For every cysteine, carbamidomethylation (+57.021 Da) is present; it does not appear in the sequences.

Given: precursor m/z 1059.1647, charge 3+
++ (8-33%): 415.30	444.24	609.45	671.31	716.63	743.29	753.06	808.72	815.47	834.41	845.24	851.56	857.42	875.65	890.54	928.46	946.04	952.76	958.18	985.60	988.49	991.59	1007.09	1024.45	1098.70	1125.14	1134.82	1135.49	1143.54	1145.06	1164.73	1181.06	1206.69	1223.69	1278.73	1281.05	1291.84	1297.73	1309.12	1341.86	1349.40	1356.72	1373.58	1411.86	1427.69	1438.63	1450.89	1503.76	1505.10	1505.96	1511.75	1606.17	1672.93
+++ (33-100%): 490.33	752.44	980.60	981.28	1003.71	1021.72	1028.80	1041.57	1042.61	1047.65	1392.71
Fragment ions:
- 851.56: y6
- 980.60: y7
- 1164.73: y9
- 1278.73: y10
- 1503.76: y12
- 752.44: y12(2+)
- 875.65: y14(2+)
- 1021.72: y16(2+)
- 1143.54: y18(2+)
- 890.54: b8
- 1003.71: b9
- 1297.73: b11
- 1672.93: b14
- 1098.70: b19(2+)
- 985.60: b9-H2O
- 1134.82: b10 or y18-H2O(2+)
- 1373.58: b23(2+) or y22(2+)
Potential peptides: {"QTVTSLMEIMYEDMPQNLAEQYEIYK(+8)": "probable, 90%"}
Modified residues: a heavy SILAC label on K26; Chemical formula: C133[13C]6H215N29[15N]2O47S3; Theoretical neutral mass: 3174.4691 Da; Matched intensity: 33%; Bonds covered: 10 of 25; From protein: Pyruvate dehydrogenase E1 component subunit alpha (pdhA, P60089); Location: 340-365; Organism: Staphylococcus aureus; Order not fixed by the main ion series: Q1-E8, D13-M14, P15-Q16, L18-A19, Q21-K26

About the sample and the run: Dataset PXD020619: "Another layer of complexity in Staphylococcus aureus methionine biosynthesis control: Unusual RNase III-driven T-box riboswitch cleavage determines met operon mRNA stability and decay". The sample was taken from Staphylococcus aureus subsp. aureus str. Newman. Enzyme used for proteolysis: trypsin. Tandem mass spectra were obtained by CID. Low-resolution MS/MS; allow 0.5 m/z on fragment masses.